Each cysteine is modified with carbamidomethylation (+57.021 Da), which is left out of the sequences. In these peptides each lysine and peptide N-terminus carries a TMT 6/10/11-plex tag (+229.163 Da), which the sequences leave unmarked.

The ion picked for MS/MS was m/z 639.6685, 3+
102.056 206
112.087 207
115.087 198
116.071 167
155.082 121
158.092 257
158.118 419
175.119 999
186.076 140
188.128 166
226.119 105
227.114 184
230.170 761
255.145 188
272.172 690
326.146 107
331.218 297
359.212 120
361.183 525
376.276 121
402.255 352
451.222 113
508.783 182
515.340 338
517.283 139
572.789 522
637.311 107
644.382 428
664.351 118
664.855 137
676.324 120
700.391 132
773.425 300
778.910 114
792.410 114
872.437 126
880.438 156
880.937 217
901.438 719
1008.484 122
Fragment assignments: 175.119: y1, 361.183: y3, 676.324: y6, 901.438: y9, 451.222: y9^2, 572.789: y11^2, 637.311: y12^2, 331.218: b1, 402.255: b2, 515.340: b3, 644.382: b4, 773.425: b5, 508.783: b7^2, 664.855: b11^2, 778.910: b13^2, 158.092: y1-NH3, 155.082: int. PG, 226.119: int. PGA, 102.056: immonium E, 112.087: immonium R-NH3, 230.170: tag ion
Putative IDs:
1. TALEESRPGASVEGER 99%
PTMs: only the fixed ones | Formula: C76[13C]4H134N23[15N]O30 | Calculated monoisotopic mass: 1915.9802 Da | Precursor error: +1.8 ppm | Intensity explained: 66% | Bond coverage: 10 of 15 | Observed mass: 1915.984 Da | Specificity: one end was not made by the enzyme

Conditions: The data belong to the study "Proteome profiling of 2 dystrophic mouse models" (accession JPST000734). Biological source: Mus musculus. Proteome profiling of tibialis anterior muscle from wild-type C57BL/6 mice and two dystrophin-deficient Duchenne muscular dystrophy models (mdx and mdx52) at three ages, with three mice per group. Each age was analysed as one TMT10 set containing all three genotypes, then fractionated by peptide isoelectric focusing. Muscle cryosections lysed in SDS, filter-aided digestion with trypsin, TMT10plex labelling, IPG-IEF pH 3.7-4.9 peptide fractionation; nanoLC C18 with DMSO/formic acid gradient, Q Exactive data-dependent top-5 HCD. Experimental condition: strain: C57BL/6 background; material: tibialis anterior muscle; health: mixed: healthy and Duchenne muscular dystrophy models; time: 80 weeks of age; multiplexed genotypes: wild type, mdx, mdx52 (3 mice each); fraction: IEF fraction 47. The protease used was trypsin. Data were collected with HCD fragmentation on Q Exactive.